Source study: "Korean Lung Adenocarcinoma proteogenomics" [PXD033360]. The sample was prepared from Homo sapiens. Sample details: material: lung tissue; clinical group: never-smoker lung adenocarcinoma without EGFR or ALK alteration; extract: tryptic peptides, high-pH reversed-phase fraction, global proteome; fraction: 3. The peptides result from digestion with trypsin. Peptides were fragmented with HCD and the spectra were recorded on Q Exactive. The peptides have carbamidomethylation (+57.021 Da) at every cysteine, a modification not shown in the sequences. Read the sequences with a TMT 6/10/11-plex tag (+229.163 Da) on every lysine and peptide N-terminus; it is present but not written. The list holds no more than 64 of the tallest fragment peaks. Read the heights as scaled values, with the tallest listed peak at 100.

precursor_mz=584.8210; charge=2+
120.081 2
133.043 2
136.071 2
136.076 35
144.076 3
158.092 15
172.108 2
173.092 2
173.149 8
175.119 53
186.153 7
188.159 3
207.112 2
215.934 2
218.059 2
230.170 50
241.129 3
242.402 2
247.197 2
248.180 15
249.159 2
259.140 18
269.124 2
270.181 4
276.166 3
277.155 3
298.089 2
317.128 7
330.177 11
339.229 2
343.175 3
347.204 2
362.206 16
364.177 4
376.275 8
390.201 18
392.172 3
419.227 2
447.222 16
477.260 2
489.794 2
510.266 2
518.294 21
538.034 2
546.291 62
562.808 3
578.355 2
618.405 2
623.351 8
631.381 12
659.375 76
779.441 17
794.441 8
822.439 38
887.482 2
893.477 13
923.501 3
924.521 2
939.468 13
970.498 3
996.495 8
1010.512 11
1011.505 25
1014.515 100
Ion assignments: 175.119 = y1 +R | 276.166 = y2 +T | 347.204 = y3 +A | 510.266 = y4 +Y | 623.351 = y5 +L | 779.441 = y7 +GV | 390.201 = b1 +C | 447.222 = b2 +G | 546.291 = b3 +V | 659.375 = b4 +L | 822.439 = b5 +Y | 893.477 = b6 +A | 158.092 = y1-NH3 | 259.140 = y2-NH3 | 330.177 = y3-NH3 | 362.206 = a1 | 419.227 = a2 | 518.294 = a3 | 631.381 = a4 | 794.441 = a5 | 173.092 = AT internal | 249.159 = LY-CO internal | 270.181 = GVL internal | 277.155 = LY internal | 133.043 = imm C(cam) | 136.076 = imm Y | 230.170 = cleaved tag
Matches:
1. CGVLYATR, probability 0.99
Formula: C48[13C]4H86N13[15N]O14S | Calculated monoisotopic mass: 1167.6273 Da | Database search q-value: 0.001 | Residues the ladder does not order: none